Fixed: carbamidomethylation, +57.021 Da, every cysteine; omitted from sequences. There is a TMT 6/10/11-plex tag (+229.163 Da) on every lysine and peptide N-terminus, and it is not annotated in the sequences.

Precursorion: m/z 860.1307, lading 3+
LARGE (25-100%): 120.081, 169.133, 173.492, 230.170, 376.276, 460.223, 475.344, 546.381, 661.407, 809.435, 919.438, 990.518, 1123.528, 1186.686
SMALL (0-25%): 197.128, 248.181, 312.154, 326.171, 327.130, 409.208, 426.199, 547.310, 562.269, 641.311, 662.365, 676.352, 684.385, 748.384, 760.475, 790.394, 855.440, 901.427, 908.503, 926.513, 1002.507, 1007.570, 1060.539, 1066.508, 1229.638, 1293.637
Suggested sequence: VM[Oxidation]AENEFGIGVPVETVDAVK, 0.99
PTMs: oxidation on M2
Elemental formula: C109[13C]8H190N24[15N]2O36S
Mass error: -2.4 ppm
Matched intensity: 67%
Bonds covered: 13 of 19
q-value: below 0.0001
Neutral mass: 2577.370 Da
Peak annotations:
- immonium F, 120.081
- VP-CO internal, 169.133
- VP internal, 197.128
- cleaved tag, 230.170
- PVE internal, 326.171
- y1, 376.276
- y2, 475.344
- y3, 546.381
- b3, 547.310
- PVETVD internal, 641.311
- y4, 661.407
- b4, 676.352
- y5, 760.475
- b5, 790.394
- b6-CH4SO, 855.440
- b6-H2O, 901.427
- b6, 919.438
- b7-CH4SO, 1002.507
- b7, 1066.508
- b8, 1123.528
- y9, 1186.686
- b10-CH4SO, 1229.638
- b10, 1293.637

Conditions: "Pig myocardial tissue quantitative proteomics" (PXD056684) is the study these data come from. Sample from Sus scrofa domesticus. Sample details: strain: Large White; material: myocardial tissue. Proteins were proteolysed with trypsin. The measurements used Orbitrap Fusion as the mass spectrometer and HCD for fragmentation.